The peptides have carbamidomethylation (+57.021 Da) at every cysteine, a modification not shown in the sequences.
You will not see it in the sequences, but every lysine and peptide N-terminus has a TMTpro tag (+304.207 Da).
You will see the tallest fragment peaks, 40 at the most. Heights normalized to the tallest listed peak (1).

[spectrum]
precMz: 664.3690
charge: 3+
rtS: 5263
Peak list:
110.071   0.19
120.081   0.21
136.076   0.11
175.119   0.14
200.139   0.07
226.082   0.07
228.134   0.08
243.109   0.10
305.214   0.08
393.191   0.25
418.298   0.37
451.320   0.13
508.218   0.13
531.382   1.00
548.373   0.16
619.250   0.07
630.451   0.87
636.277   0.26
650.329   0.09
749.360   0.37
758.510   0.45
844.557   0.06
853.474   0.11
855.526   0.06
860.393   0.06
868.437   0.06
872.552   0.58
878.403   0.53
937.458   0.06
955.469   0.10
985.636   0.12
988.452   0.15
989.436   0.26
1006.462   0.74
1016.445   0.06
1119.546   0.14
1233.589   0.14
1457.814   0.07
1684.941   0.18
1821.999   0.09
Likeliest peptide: LLVQNIQEIQDSMR, 99%
Theoretical neutral mass: 1990.0842 Da
Share of listed intensity explained: 81%
Precursor neutral mass: 1990.085 Da
Peak identities:
y1+: 175.119
internal VQ-CO: 200.139
internal VQ: 228.134
internal QN: 243.109
tag ion: 305.214
y3+: 393.191
b1+: 418.298
y4+: 508.218
b2+: 531.382
y5-NH3+: 619.250
b3+: 630.451
y5+: 636.277
y6+: 749.360
b4+: 758.510
a5+: 844.557
b5-NH3+: 855.526
y7-H2O+: 860.393
b5+: 872.552
y7+: 878.403
b6+: 985.636
y8-H2O+: 988.452
y8-NH3+: 989.436
y8+: 1006.462
y9+: 1119.546
y10+: 1233.589

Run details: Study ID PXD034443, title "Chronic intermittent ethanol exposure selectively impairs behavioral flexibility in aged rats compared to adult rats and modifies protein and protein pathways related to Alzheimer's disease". The sample under study is from Rattus norvegicus. Experimental condition: material: hippocampus; time: aged (70 weeks old at start); tmt mix: ethanol gavage and water gavage rats; fraction: 10. Peptides were produced with trypsin as the protease. Instrument for these spectra: Q Exactive HF.